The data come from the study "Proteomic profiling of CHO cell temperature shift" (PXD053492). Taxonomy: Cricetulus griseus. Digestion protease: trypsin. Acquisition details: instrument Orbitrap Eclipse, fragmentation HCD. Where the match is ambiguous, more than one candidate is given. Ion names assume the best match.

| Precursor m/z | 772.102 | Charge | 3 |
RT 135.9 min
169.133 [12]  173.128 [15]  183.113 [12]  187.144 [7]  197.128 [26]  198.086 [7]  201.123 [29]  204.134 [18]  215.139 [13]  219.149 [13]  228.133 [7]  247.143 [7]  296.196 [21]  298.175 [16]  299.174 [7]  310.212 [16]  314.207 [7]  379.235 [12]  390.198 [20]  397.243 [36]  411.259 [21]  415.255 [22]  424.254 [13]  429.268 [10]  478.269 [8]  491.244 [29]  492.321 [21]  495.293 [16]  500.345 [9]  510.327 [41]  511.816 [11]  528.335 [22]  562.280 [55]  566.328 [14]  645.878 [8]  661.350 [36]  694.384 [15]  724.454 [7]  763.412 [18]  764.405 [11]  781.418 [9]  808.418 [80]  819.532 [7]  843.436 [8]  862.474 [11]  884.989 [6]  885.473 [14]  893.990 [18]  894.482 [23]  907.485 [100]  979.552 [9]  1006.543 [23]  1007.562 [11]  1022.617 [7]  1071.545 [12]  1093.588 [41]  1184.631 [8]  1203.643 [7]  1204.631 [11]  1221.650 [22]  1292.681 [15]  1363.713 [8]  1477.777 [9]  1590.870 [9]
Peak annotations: 204.134 y2+ +GK; 390.198 y4+ +GE; 491.244 y5+ +T; 562.280 y6+ +A; 661.350 y7+ +V; 808.418 y8+ +F; 907.485 y9+ +V; 1006.543 y10+ +V; 1093.588 y11+ +S; 1221.650 y12+ +Q; 1292.681 y13+ +A; 1363.713 y14+ +A; 1477.777 y15+ +N; 893.990 y18++ +PVL; 201.123 b2+ +VT; 314.207 b3+ +L; 415.255 b4+ +T; 528.335 b5+ +L; 724.454 b7+ +PV; 1022.617 b10+ +LNA; 1203.643 y12-H2O+; 1204.631 y12-NH3+; 884.989 y18-H2O++; 885.473 y18-NH3++; 183.113 b2-H2O+; 296.196 b3-H2O+; 397.243 b4-H2O+; 510.327 b5-H2O+; 819.532 b8-H2O+; 173.128 a2+; 500.345 a5+; 169.133 PV-CO internal; 187.144 TL-CO internal; 197.128 PV internal; 215.139 TL internal; 219.149 VF-CO internal; 228.133 LN internal; 247.143 VF internal; 310.212 LPV internal; 411.259 TLPV internal; 424.254 PVLN internal; 429.268 TLTL internal; 495.293 PVLNA internal; 566.328 PVLNAA internal
Proposed peptides:
  VTLTLPVLNAAQSVVFVATGEGK 99%
Mods: none
Elemental formula: C105H176N26O32
Calculated mass: 2313.2944 Da
Backbone bonds with an ion: 18 of 22
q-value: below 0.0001